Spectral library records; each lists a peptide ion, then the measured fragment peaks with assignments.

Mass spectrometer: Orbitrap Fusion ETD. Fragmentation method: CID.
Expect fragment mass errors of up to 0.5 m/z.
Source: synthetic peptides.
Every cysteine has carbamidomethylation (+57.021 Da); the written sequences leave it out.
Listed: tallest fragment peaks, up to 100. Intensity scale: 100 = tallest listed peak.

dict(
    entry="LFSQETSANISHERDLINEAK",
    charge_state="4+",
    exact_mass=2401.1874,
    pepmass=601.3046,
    mz_array=[218.18,233.16,261.20,520.54,527.76,531.99,536.48,537.52,566.51,567.33,569.03,573.50,583.33,588.38,592.60,613.06,637.14,643.30,656.62,680.14,686.00,703.14,709.08,713.25,715.01,719.57,723.28,729.32,758.00,764.01,770.10,805.58,848.95,849.55,899.63,963.14,964.16],
    intensity_array=[2,6,5,4,4,8,2,2,2,1,2,1,2,1,7,1,3,6,4,5,3,2,10,2,100,4,6,5,4,15,3,2,1,1,3,3,6],
    label=["","a2","b2","","","","","","","","","","","","","","","y17^3","y11^2","","","","y19-H2O^3 or y19-NH3^3","","y19^3","","","","","y20^3","y13^2","","","","y16^2","","y17^2"]
)
Assignment confidence: 0.99

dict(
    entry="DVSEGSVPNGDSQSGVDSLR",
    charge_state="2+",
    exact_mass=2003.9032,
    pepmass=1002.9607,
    mz_array=[413.18,454.26,470.33,490.48,491.32,539.54,557.31,581.36,611.42,612.36,624.28,628.34,629.27,638.26,639.27,646.37,656.24,657.31,658.32,666.84,674.39,682.77,699.65,700.43,709.38,710.38,723.43,728.45,733.41,739.26,771.34,777.35,780.52,781.40,787.89,798.35,799.37,802.40,819.19,821.44,838.57,841.44,852.42,854.61,855.41,856.39,868.52,874.27,887.48,888.63,889.55,891.41,895.70,896.52,900.46,903.50,908.60,909.59,910.53,917.33,920.95,927.51,928.66,938.47,939.50,940.52,941.48,942.42,945.35,948.52,949.51,955.46,956.53,957.40,958.39,959.40,966.48,967.47,968.36,970.51,971.43,972.35,980.04,981.22,984.53,985.51,986.50,993.66,994.57,1019.39,1122.07,1216.53,1271.52,1313.73,1314.57,1315.59,1331.62,1332.63,1359.74,1430.84],
    intensity_array=[4,4,4,5,4,4,6,4,8,5,3,6,9,8,4,6,22,5,5,4,13,5,7,8,5,13,4,14,6,4,4,4,4,18,7,10,18,4,5,4,6,4,4,4,5,12,4,5,24,6,5,4,22,6,4,5,4,16,5,11,4,34,7,10,10,9,4,4,4,7,4,4,5,5,23,10,7,11,6,5,11,6,8,6,64,42,8,22,7,6,4,6,4,5,6,6,100,25,10,4],
    label=["b4-H2O","","b5-H2O","y4","","","b6-H2O","","","","","","y6-NH3","","","","b7-H2O","b7-H2O 13C","","","b7","","","","","","","","y7","","b8","","","","","","","","","","","","","","","","b9-NH3","","","","","","","","","","","","","","","","","","","","","b10","","y9","y9 13C","","","","","","","","","","","","","","","","","","","","","y12-H2O","","y13-H2O","","","y13","y13 13C","b14","y14"]
)
Assignment confidence: 0.99

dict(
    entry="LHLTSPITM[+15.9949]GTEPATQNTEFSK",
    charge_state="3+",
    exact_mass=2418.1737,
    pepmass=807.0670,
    mz_array=[381.17,510.29,532.29,534.38,552.64,553.44,561.80,562.48,575.73,576.40,585.09,599.06,608.51,611.33,617.38,622.50,626.58,631.51,635.28,640.38,641.02,649.33,650.02,658.39,692.07,693.03,696.41,705.54,724.44,725.36,726.36,733.63,743.42,745.40,746.46,762.50,763.41,765.34,766.45,769.73,770.71,774.77,775.48,778.88,779.54,780.37,783.75,784.63,785.91,786.84,788.71,789.48,790.34,792.45,795.38,796.29,798.11,798.99,829.58,838.85,839.65,848.09,849.14,853.46,854.39,863.49,905.49,925.60,934.59,935.53,937.64,954.44,955.57,956.52,1010.70,1011.62,1012.52,1019.82,1020.63,1025.45,1067.46,1076.18,1077.13,1084.84,1085.65,1093.78,1094.67,1104.51,1105.47,1122.54,1123.52,1124.56,1128.74,1137.17,1168.56,1251.55,1252.55,1297.63,1298.67,1299.67],
    intensity_array=[7,4,4,6,18,11,56,36,10,5,15,4,6,4,6,5,12,23,4,43,28,35,32,5,5,4,4,8,8,15,4,13,6,23,5,13,60,4,4,4,4,6,13,6,7,4,9,10,9,4,5,22,6,4,38,5,14,5,9,4,4,8,4,9,4,6,4,5,9,4,5,17,13,4,12,11,4,12,11,4,5,11,4,9,4,16,6,9,6,100,49,11,6,7,5,9,4,30,20,6],
    label=["y3","y4","","","","","y10^2","","","","b11^2","","","y5","","","y11^2","","","b12-H2O^2","","b6 or b12^2","","","","","","","","y6","y6 13C","b14^2","","","","b7","","","","","","","","y14^2","","","b15^2","","","","","","","","","","","","y15^2","","","b16^2","","y7","y7 13C","b8","","","y17^2","","","y8","","","","","","","","y9","b10","y20-H2O^2","","","","b20^2","","y10-H2O","","y10","y10 13C","","","b21^2","b11","y11","y11 13C","b12","b12 13C",""]
)
Assignment confidence: 0.99

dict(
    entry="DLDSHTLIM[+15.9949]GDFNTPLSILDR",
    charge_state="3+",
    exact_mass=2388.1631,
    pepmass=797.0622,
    mz_array=[403.22,407.22,407.95,448.87,457.79,505.84,506.63,516.37,521.92,579.54,580.37,581.22,588.50,603.40,604.34,607.91,608.93,624.82,665.54,666.37,667.40,669.34,672.83,674.51,676.70,681.48,682.37,715.34,716.37,720.62,722.31,724.44,729.51,730.52,733.51,738.57,739.47,744.54,748.07,748.93,753.15,757.87,764.49,766.55,769.14,769.95,770.99,771.87,775.08,776.04,777.02,778.35,779.21,780.06,780.94,782.41,783.30,785.22,785.93,787.73,788.79,789.42,813.49,814.45,815.50,884.85,885.49,894.10,895.36,896.47,897.45,914.57,915.55,928.70,929.56,937.67,976.20,985.20,994.14,995.10,1010.53,1011.57,1028.58,1029.56,1041.78,1042.51,1043.52,1050.81,1081.27,1099.21,1100.29,1108.68,1158.56,1214.50,1215.51,1361.57,1362.57,1475.68,1476.65,1577.71],
    intensity_array=[15,12,6,14,5,14,6,7,6,19,6,4,4,23,7,18,6,4,9,5,6,6,6,5,4,29,8,7,11,4,4,5,7,5,4,31,21,4,15,5,11,6,4,7,6,17,23,5,8,6,5,7,14,59,18,9,5,49,38,5,53,23,100,42,9,5,8,11,30,15,4,18,8,7,4,4,9,20,11,4,15,10,16,10,10,14,6,10,4,9,5,4,5,20,11,8,7,4,5,5],
    label=["y3","y7^2","","","y8^2","","","y4","","y10-H2O^2","","","y10^2","y5","y5 13C","b11^2","","","y12-H2O^2","","","b6","","y12^2","","b12^2","","","y6","","","","","","","b13^2","","","y13^2","","","","","","","","","","","","","","","b14-H2O^2","","b7","b7 13C","","","","b14^2","","y7","y7 13C","","","","b16^2","b8","b8 13C","","y8","y8 13C","","","b17^2","","b18-H2O^2","b18^2","","y9-H2O","","y9","y9 13C","","b9","b9 13C","b19^2","y19^2","b20-H2O^2","","","","b11","b11 13C","b12","b12 13C","b13","",""]
)
Assignment confidence: 0.99